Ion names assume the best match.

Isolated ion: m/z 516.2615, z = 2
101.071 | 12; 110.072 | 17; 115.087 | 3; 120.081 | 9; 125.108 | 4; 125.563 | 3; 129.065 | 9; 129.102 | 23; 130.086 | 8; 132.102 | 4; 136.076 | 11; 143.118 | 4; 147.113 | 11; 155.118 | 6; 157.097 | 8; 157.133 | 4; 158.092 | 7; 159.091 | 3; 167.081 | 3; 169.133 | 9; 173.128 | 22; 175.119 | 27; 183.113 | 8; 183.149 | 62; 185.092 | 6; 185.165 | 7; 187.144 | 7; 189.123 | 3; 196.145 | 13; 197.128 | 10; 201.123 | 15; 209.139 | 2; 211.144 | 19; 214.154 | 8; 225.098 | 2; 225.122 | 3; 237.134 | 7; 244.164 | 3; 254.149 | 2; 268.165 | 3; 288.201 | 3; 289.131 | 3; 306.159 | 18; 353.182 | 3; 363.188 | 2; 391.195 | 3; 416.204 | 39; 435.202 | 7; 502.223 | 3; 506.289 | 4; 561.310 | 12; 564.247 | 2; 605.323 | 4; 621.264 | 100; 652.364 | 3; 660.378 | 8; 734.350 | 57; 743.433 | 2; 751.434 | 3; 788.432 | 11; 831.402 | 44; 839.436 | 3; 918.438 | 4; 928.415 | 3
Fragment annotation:
157.097 → internal-SP-CO
158.092 → y1-NH3
167.081 → internal-SP-H2O
173.128 → a2
175.119 → y1
183.113 → b2-H2O
183.149 → internal-PL-CO
185.092 → internal-SP
201.123 → b2
211.144 → internal-PL
268.165 → internal-PLG
289.131 → y2-NH3
306.159 → y2
416.204 → y7^2
435.202 → y3
564.247 → y4
621.264 → y5
734.350 → y6
831.402 → y7
918.438 → y8
Peptide call: LSPLGEEMR (confidence 99%)
Calculated mass: 1030.5117 Da
Share of listed intensity explained: 62%
Backbone bonds with an ion: 8 of 8
Source protein: Apolipoprotein A-I (APOA1, P02647)
Residues: 165-173
Protein's organism: Homo sapiens
Precursor neutral mass: 1030.508 Da
Residues the ladder does not order: none

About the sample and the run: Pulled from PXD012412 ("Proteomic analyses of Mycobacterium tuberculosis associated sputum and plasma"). The study's record names Mycobacterium tuberculosis and Homo sapiens. Sample conditions: material: blood plasma; extract: FASP tryptic digest. The protein sample was treated with trypsin for digestion. These are HCD spectra acquired on Q Exactive.